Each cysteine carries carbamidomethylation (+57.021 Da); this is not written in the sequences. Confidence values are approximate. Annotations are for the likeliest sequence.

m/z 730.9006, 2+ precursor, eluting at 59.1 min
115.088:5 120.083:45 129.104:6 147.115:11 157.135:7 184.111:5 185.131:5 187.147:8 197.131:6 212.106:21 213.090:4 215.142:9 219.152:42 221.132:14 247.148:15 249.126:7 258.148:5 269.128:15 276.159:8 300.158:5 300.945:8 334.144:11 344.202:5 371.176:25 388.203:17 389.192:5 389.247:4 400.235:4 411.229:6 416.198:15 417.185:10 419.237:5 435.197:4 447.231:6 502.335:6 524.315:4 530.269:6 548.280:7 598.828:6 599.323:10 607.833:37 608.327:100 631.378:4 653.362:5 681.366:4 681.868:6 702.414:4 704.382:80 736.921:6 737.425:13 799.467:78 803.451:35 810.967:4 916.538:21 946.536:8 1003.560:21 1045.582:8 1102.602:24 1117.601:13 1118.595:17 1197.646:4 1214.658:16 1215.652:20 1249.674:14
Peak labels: y1 +K at 147.115, y2 +E at 276.159, y3 +L at 389.247, y4 +L at 502.335, y5 +E at 631.378, y6 +A at 702.414, y7 +P at 799.467, y7++ at 400.235, y8 +F at 946.536, y9 +G at 1003.560, y10 +N at 1117.601, y11 +P at 1214.658, y11++ at 607.833, y12++ +F at 681.366, b2 +VF at 247.148, b3 +P at 344.202, y1-H2O at 129.104, y2-H2O at 258.148, y11-H2O++ at 598.828, y11-NH3++ at 599.323, a2 at 219.152, PNG internal at 269.128, PAEL internal at 411.229, FPNG internal at 416.198, PAELL internal at 524.315, PAELLE internal at 653.362, imm. F at 120.083, y12++ isotope at 681.868, y10 isotope at 1118.595, y11 isotope at 1215.652
Possible sequences:
1) VFPNGFPAELLEK, firm
Intensity explained: 46% | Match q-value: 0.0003 | From protein: Phosphopentomutase (deoB, A0AAW9JTJ2) | Location: 99-111 | Species: Carnobacterium maltaromaticum | Precursor neutral mass: 1459.787 Da | Residues the ladder does not order: none

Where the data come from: Sample details: material: bacterial cells; medium: meat simulation medium; time: exponential growth phase. The proteins had been digested by trypsin. The instrument was Q Exactive HF-X, and the fragmentation method was HCD.